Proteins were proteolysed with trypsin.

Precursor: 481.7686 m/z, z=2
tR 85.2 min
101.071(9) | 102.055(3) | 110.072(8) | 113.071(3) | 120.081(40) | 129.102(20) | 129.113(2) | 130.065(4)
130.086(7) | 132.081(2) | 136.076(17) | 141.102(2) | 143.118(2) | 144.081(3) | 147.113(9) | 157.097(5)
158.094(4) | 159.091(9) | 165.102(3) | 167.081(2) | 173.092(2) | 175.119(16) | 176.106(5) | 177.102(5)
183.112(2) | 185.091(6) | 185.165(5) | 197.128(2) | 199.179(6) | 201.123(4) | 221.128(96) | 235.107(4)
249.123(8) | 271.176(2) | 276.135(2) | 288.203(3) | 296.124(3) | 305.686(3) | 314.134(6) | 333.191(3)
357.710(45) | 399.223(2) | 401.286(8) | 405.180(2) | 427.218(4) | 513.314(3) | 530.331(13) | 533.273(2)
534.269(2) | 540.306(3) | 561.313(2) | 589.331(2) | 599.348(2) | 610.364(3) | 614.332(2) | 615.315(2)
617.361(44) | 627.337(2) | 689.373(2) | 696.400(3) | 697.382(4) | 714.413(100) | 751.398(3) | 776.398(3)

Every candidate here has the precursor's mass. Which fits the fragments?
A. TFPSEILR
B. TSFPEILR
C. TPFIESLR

A, sequence TFPSEILR.

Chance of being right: 0.99
Peaks accounted for: immonium E 102.06 | immonium F 120.08 | immonium R 129.11 | int. PS-CO 157.10 | y1-NH3 158.09 | int. PS-H2O 167.08 | y1 175.12 | int. PS 185.09 | a2 221.13 | b2 249.12 | y2-NH3 271.18 | y2 288.20 | int. PSE-H2O 296.12 | int. PSE 314.13 | y6 2+ 357.71 | y3 401.29 | int. PSEI 427.22 | y4 530.33 | y5-H2O 599.35 | y5 617.36 | y6-H2O 696.40 | y6-NH3 697.38 | y6 714.41